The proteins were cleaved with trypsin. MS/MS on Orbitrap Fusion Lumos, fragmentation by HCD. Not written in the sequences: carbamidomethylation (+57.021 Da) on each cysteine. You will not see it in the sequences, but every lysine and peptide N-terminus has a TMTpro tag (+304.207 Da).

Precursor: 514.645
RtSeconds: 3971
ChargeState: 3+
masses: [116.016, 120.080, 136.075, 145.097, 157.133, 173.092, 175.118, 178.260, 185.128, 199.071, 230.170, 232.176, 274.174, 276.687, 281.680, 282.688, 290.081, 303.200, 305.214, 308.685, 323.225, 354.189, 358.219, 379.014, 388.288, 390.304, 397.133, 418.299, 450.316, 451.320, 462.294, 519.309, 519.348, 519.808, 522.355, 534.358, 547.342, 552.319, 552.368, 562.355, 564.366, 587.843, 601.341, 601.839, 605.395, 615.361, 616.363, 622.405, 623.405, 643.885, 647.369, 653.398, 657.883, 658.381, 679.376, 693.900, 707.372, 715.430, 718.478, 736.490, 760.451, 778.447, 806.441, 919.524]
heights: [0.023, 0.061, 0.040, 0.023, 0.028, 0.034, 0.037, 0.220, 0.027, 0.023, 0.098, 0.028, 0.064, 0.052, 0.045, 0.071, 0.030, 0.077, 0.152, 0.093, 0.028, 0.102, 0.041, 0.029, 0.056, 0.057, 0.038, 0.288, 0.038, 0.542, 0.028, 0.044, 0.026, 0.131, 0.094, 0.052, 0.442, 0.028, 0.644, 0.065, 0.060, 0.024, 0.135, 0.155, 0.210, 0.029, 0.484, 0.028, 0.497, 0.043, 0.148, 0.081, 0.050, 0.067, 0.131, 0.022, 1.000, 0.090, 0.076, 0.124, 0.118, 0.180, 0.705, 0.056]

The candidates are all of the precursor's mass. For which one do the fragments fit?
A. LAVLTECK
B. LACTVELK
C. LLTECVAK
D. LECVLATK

D

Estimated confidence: 0.99
Assignments:
m/z 145.097: internal-AT-CO
m/z 157.133: internal-LA-CO
m/z 173.092: internal-AT
m/z 185.128: internal-LA
m/z 276.687: y2(2+)
m/z 290.081: internal-EC
m/z 303.200: y3-H2O(2+)
m/z 305.214: whole tag
m/z 390.304: a1
m/z 418.299: b1
m/z 451.320: y1
m/z 519.348: a2
m/z 534.358: y2-H2O
m/z 547.342: b2
m/z 552.368: y2
m/z 605.395: y3-H2O
m/z 623.405: y3
m/z 679.376: a3
m/z 707.372: b3
m/z 718.478: y4-H2O
m/z 736.490: y4
m/z 778.447: a4
m/z 806.441: b4
m/z 919.524: b5